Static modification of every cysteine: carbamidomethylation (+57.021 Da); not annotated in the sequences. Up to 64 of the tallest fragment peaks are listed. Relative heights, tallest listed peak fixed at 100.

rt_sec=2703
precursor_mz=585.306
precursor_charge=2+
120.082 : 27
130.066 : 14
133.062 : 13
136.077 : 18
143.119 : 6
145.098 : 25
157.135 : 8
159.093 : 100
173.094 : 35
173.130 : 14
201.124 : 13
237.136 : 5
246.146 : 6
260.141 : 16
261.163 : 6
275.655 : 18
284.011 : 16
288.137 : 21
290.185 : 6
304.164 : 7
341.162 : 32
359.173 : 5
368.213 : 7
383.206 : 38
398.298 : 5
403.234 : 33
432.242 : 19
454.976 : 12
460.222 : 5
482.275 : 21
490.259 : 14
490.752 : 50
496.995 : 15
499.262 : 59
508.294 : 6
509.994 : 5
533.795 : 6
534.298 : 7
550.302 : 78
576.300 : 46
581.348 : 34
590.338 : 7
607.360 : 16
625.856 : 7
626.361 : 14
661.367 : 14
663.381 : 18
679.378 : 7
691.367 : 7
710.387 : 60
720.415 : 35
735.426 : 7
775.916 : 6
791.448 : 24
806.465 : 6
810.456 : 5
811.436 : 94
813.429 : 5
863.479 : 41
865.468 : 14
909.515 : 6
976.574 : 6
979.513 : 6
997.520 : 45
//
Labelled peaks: y1 +N (133.062), y2 +I (246.146), y3 +H (383.206), y4 +V (482.275), y5 +V (581.348), y6 +E (710.387), y7 +T (811.436), y8 +W (997.520), y8++ (499.262), b2 +AT (173.094), b3 +W (359.173), b4 +T (460.222), y8-H2O (979.513), y8-H2O++ (490.259), y8-NH3++ (490.752), b3-H2O (341.162), a2 (145.098), prec-H2O++ (576.300), internal VH (237.136), internal TW-CO (260.141), internal TW (288.137), immonium W (159.093)
ID: ATWTEVVHIN
Match confidence: firm, 99%
Formula: C53H80N14O16 | Calculated mass: 1168.5877 Da | From protein: Dual specificity calcium/calmodulin-dependent 3',5'-cyclic nucleotide phosphodiesterase 1C (PDE1C, Q14123) | Location: 508-517 | Taxon: Homo sapiens

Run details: Taxonomy: Homo sapiens. For these spectra the fragmentation method was HCD.